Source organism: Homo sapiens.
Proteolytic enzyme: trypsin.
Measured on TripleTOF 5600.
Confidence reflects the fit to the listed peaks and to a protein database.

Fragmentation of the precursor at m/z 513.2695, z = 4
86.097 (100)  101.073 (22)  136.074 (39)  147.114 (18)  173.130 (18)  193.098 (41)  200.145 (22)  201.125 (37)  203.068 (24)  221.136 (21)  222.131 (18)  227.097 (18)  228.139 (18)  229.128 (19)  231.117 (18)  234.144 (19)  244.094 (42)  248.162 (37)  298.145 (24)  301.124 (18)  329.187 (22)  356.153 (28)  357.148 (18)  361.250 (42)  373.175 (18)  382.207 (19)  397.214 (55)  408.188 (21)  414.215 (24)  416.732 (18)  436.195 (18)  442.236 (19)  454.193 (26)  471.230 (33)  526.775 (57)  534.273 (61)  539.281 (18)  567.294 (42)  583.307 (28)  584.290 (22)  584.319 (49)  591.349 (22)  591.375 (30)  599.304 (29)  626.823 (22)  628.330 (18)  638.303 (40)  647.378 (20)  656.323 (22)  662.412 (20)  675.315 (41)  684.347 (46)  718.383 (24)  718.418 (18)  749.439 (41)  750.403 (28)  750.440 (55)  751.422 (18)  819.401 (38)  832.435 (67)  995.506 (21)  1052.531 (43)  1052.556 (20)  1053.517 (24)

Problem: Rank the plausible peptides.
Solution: GADLNLVDSLGYNALHYSK
Certainty: 0.99
Alternative assignments: none

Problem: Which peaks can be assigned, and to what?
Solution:
86.097,L/I immonium
101.073,a2+
136.074,Y immonium
147.114,y1+
234.144,y2+
244.094,b3+
373.175,internal DSLG
397.214,y3+
414.215,internal LHY
442.236,internal NLVD
454.193,b5-NH3+
471.230,b5+
526.775,y9++
534.273,y4+
583.307,y10++
584.319,b6+
626.823,y11++
675.315,y12-H2O++
684.347,y12++
718.383,y6+
832.435,y7+
995.506,y8+
1052.531,y9+

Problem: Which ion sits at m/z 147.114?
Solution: The ion y1+ gives the peak at m/z 147.114; it corresponds to the last residue (K), charge 1+.